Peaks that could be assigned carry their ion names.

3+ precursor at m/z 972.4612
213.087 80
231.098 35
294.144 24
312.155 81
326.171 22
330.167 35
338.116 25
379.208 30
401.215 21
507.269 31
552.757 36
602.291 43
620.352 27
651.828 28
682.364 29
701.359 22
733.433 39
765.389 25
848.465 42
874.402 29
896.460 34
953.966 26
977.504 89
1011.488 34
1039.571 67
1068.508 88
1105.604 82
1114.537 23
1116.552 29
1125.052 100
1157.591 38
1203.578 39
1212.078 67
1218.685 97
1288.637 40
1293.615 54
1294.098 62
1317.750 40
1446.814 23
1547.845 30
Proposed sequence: none found

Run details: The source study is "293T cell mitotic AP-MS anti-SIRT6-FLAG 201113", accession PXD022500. The sample comes from Homo sapiens. Digestion was done with trypsin. Spectra from Q Exactive HF, fragmentation method HCD.